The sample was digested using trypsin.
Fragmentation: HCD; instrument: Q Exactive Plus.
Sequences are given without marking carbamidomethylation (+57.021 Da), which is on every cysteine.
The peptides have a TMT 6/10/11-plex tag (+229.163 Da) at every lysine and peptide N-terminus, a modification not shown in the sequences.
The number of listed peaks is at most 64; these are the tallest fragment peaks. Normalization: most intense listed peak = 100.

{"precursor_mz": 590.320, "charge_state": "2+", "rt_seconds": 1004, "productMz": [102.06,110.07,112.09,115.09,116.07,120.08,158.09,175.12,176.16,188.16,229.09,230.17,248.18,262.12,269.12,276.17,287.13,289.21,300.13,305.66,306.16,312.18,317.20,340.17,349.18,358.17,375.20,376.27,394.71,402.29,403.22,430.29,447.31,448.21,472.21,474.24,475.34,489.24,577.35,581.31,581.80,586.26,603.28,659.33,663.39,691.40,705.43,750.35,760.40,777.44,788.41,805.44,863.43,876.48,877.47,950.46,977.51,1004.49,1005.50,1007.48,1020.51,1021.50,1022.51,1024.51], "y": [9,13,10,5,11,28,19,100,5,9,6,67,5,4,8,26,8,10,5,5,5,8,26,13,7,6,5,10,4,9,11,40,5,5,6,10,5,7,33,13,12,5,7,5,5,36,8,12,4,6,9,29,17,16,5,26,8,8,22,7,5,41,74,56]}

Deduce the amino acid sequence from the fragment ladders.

Precursor (2+) at m/z 590.320: neutral mass 1178.625 Da.

y ladder, read from the C-terminal end, beginning with water plus a proton (19.018):
y1 175.12: +156.10 = R
y3 375.20: +200.08 = a gap consistent with A + E
y4 489.24: +114.04 = N
y5 603.28: +114.04 = N
y6 750.35: +147.07 = F
y7 863.43: +113.08 = L/I
Step from the final y ion to the whole peptide (MH+): 316.20 = S with the terminal +229.16

b ions, from the N-terminus, starting at a proton (1.007):
b1 317.20: +316.19 = S with the terminal +229.16
b2 430.29: +113.09 = L/I
b3 577.35: +147.06 = F
b4 691.40: +114.05 = N
b5 805.44: +114.04 = N
b6 876.48: +71.04 = A
Delta (MH+ - H2O - last b): 285.14 = a gap consistent with E + R, or V + W

The complement of y 175.12 lies 129.04 from b 876.48: E

The sequence assigned to this spectrum is SLFNNAER, and its computed mass is 1178.625 Da. The ladders do not distinguish L from I.

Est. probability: 0.99
Annotation:
102.06,imm. E
112.09,imm. R-NH3
120.08,imm. F
158.09,y1-NH3
175.12,y1
229.09,internal NN
230.17,intact tag
262.12,internal FN
287.13,y2-NH3
289.21,a1
300.13,internal NNA
317.20,b1
358.17,y3-NH3
375.20,y3
402.29,a2
430.29,b2
472.21,y4-NH3
489.24,y4
577.35,b3
581.31,parent-H2O(2+)
581.80,parent-NH3(2+)
586.26,y5-NH3
603.28,y5
691.40,b4
750.35,y6
777.44,a5
788.41,b5-NH3
805.44,b5
863.43,y7
876.48,b6